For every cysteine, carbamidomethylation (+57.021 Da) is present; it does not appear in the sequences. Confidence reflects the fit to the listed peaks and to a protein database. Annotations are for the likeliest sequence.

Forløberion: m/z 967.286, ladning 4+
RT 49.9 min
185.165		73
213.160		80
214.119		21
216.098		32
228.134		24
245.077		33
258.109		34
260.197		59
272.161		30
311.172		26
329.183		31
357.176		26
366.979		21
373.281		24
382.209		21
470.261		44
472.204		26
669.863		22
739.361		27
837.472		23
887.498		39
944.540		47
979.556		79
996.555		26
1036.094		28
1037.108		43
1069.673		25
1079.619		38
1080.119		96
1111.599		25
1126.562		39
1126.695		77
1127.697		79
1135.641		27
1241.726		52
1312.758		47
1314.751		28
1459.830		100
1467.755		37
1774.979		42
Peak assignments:
260.20 y2
373.28 y3
1069.67 y9
1126.70 y10
1241.73 y11
1312.76 y12
1459.83 y13
887.50 y16^2
979.56 y18^2
1036.09 y19^2
1079.62 y20^2
213.16 b2
470.26 b4
996.56 b9
669.86 b12^2
1467.76 b13
185.17 a2
214.12 internal VN
216.10 internal QS
228.13 internal NL
245.08 internal DE
258.11 internal EQ
272.16 internal SIA
311.17 internal LQS-H2O
329.18 internal LQS
357.18 internal VEQ
382.21 internal PAVN
472.20 internal NLDE
1080.12 y20^2 M+1
1127.70 y10 M+1
Suggested sequence: IVEQMKPAVNLDELQSIAITNVFADGLREQGILLK, probable, 90%
Share of listed intensity explained: 80%; Bonds covered: 16 of 34; Protein match: DUF4168 domain-containing protein (Fjoh_4943, A5FA26); Location: 77-111; Organism: Flavobacterium johnsoniae; Precursor neutral mass: 3865.115 Da; Order not shown by the fragments: I1-V2, E3-Q4, M5-V9, N10-D12, L14-Q15, A18-I19, T20-V22, L27-I32, L34-K35

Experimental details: Species: Flavobacterium johnsoniae UW101. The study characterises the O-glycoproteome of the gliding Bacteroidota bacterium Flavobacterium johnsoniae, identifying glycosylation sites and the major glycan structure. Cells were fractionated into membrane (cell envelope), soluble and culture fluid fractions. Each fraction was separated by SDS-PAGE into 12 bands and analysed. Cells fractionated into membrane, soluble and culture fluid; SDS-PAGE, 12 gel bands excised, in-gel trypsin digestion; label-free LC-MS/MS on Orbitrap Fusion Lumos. Sample conditions: strain: UW101; extract: SDS-PAGE gel bands, trypsin digest. Digestion: trypsin. Tandem mass spectra were obtained on Orbitrap Fusion Lumos.